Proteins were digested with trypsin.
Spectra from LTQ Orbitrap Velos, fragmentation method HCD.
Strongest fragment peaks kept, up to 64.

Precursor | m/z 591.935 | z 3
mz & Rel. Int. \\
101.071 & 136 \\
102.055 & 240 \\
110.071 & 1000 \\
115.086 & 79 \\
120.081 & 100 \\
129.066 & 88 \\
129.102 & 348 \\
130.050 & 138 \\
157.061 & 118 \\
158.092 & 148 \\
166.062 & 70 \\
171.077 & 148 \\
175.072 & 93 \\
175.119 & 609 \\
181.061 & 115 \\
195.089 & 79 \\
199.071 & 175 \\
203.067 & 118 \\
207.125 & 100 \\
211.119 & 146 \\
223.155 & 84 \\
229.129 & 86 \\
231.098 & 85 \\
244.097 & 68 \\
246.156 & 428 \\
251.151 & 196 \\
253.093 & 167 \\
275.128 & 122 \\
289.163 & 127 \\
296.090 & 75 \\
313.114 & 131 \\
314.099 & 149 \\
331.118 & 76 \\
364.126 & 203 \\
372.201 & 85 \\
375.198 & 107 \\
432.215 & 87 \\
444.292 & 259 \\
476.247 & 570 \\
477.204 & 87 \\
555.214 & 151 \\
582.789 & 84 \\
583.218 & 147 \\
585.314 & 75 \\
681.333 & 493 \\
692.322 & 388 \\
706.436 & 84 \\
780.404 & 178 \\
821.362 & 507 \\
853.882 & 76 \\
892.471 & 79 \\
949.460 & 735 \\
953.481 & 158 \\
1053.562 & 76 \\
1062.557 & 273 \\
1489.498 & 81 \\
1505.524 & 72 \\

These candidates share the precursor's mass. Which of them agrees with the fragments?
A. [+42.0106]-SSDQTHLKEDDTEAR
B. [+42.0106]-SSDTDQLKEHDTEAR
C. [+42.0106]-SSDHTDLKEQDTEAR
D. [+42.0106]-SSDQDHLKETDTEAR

Candidate D: [+42.0106]-SSDQDHLKETDTEAR. Compare the matched b and y ions: 5 for A, 5 for B, 5 for C and 8 for D.

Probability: 99%
Peaks accounted for: 101.071 -> imm. Q, 102.055 -> a1, 110.071 -> imm. H, 130.050 -> b1, 158.092 -> y1-NH3, 175.072 -> int(SD-CO), 175.119 -> y1, 199.071 -> b2-H2O, 203.067 -> int(SD), 223.155 -> int(HL-CO), 229.129 -> y2-NH3, 231.098 -> int(ET), 246.156 -> y2, 251.151 -> int(HL), 253.093 -> int(DH), 314.099 -> b3-H2O, 375.198 -> y3, 476.247 -> y4, 692.322 -> y6, 821.362 -> y7, 949.460 -> y8